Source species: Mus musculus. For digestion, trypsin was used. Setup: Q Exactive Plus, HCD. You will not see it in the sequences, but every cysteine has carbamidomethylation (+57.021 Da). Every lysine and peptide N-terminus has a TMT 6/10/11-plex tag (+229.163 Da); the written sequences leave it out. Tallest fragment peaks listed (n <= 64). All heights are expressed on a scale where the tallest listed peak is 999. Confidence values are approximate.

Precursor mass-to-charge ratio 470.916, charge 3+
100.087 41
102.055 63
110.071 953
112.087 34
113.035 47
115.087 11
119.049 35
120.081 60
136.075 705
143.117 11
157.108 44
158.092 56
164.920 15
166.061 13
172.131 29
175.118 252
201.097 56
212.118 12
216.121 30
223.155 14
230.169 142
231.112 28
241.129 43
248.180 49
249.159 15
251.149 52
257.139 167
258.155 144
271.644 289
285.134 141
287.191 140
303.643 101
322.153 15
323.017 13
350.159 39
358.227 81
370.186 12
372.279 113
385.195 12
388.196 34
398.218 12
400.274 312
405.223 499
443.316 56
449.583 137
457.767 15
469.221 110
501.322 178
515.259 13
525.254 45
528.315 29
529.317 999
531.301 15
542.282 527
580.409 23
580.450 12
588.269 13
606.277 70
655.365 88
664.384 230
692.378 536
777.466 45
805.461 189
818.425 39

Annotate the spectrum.
y1 +R at 175.118, y2 +M[Oxidation] at 322.153, y3 +F at 469.221, y4 +H at 606.277, y4(2+) at 303.643, b1 +G at 287.191, b2 +L at 400.274, b3 +E at 529.317, b4 +Y at 692.378, b5 +L at 805.461, y1-H2O at 157.108, y1-NH3 at 158.092, y2-CH4SO at 258.155, y3-CH4SO at 405.223, y4-CH4SO at 542.282, y4-H2O at 588.269, y4-CH4SO(2+) at 271.644, y5-CH4SO at 655.365, y6-CH4SO at 818.425, a2 at 372.279, a3 at 501.322, a4 at 664.384, a5 at 777.466, p-CH4SO(3+) at 449.583, internal-LH-CO at 223.155, internal-LH at 251.149, internal-HF-CO at 257.139, internal-HF at 285.134, internal-LHF at 398.218, E immonium at 102.055, H immonium at 110.071, R-NH3 immonium at 112.087, F immonium at 120.081, Y immonium at 136.075, cleaved tag at 230.169

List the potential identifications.
GLEYLHFM[Oxidation]R (confidence 99%)

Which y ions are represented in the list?
y1, y2, y3 and y4.

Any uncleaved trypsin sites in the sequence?
No, none.